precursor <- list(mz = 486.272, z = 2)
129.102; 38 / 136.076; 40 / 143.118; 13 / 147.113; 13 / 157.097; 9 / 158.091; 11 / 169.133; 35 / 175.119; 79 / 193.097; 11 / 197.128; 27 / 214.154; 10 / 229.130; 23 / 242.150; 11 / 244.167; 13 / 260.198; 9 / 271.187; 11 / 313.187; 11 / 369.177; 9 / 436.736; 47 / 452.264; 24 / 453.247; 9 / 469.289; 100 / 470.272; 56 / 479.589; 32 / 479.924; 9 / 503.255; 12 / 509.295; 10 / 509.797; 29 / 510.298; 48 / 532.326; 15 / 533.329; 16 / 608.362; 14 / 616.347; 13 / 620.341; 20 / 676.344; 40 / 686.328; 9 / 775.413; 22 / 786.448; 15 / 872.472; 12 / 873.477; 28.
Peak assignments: y1 +K at 147.11, y6 at 676.34, y7 +V at 775.41, y8 +P at 872.47, y8^2 at 436.74, b2 +VP at 197.13, y1-18 at 129.10, a2 at 169.13
Leading candidate: VPVGVQMNK
How sure: 0.99
Other possibilities: none
Explained intensity: 25%
Cleavages seen: 4 of 8
From protein: Embigin (EMB, Q6PCB8)
Taxon: Homo sapiens
Neutral mass: 970.529 Da
Order taken from the database: G4-N8

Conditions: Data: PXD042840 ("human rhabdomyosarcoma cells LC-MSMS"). Derived from Homo sapiens. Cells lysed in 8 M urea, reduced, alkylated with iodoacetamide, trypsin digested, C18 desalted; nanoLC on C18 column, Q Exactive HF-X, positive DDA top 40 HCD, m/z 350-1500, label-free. Sample details: run type: blank. Digestion enzyme: trypsin. Dissociation method: HCD.